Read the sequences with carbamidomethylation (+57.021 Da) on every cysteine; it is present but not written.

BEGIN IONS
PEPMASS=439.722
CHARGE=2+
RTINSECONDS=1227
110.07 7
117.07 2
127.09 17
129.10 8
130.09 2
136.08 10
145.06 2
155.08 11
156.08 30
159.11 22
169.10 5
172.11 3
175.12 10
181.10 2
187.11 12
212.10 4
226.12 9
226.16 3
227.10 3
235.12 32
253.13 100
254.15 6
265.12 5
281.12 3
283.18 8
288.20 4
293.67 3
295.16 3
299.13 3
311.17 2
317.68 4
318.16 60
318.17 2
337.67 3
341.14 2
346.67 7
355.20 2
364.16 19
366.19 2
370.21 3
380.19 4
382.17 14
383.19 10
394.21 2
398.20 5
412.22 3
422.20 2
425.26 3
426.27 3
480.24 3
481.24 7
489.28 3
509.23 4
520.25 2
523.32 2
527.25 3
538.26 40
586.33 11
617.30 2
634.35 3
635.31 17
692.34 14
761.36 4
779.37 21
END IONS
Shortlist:
1. VSGPGVEPH (prob. 99%)
PTMs: none
Molecular formula: C38H59N11O13
Intensity explained: 82%
Protein: Filamin-C (FLNC, Q14315)
Interpreted peaks:
110.07 → Imm-H
117.07 → internal-SG-CO
127.09 → internal-GP-CO
145.06 → internal-SG
155.08 → internal-GP
156.08 → y1
159.11 → a2
169.10 → b2-H2O
187.11 → b2
212.10 → internal-GPG
226.12 → b3-H2O
227.10 → internal-EP
235.12 → y2-H2O
253.13 → y2
254.15 → internal-PGV
299.13 → internal-SGPG
311.17 → internal-GPGV
318.16 → y6++
337.67 → y7-H2O++
346.67 → y7++
364.16 → y3-H2O
370.21 → a5
380.19 → b5-H2O
382.17 → y3
383.19 → internal-PGVE
398.20 → b5
480.24 → internal-PGVEP
481.24 → y4
520.25 → y5-H2O
538.26 → y5
617.30 → y6-H2O
635.31 → y6
692.34 → y7
761.36 → y8-H2O
779.37 → y8

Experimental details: The biological material was derived from Homo sapiens. Conditions of this sample: clinical group: histologically normal; time: adult; material: urinary bladder; extract: basic reversed-phase peptide fractionation; method: basic reversed-phase fractionation, LTQ Orbitrap Elite; fraction: 14. Fragmentation was done with HCD.